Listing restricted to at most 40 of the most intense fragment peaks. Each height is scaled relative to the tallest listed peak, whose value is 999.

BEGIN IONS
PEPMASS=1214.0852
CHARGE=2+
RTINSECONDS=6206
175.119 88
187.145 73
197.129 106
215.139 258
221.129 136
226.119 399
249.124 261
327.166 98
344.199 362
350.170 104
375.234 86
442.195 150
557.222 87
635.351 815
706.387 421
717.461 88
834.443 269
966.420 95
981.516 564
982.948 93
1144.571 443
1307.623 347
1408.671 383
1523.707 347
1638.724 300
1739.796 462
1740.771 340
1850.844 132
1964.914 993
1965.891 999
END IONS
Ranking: {"ITFTPQTDDTYYFQAPYSLR": 0.90}
Mods: none | Elemental formula: C113H159N25O35 | Calculated monoisotopic mass: 2426.1430 Da | Mass error: +5.3 ppm | Matched intensity: 84% | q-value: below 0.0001 | Protein match: YfhO family protein (IGS65_007125, A0AAX1K1T0) | Organism: Streptococcus mutans | Stretches of unproven order: I1-T2, F3-T4, P5-Q6, P16-Y17, S18-L19
Peak annotations: y16 (1964.91), y5 (635.35), y8 (981.52), y14 (1739.80), y9 (1144.57), y6 (706.39), internal PQ (226.12), y11 (1408.67), b3-H2O (344.20), y12 (1523.71), y10 (1307.62), y13 (1638.72), y7 (834.44), internal TF (249.12), b2 (215.14), internal PQTD (442.20), internal TF-CO (221.13), y15-NH3 (1850.84), b2-H2O (197.13), internal TFT (350.17), internal TPQ (327.17), y16++ (982.95), y1 (175.12), internal PQTDD (557.22), y3 (375.23), a2 (187.15)

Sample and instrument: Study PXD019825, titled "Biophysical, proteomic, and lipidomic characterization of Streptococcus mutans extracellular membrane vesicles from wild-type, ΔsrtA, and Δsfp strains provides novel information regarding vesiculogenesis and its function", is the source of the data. In terms of species, the sample is from Streptococcus mutans serotype C. The digestion used trypsin. MS instrument: Q Exactive HF.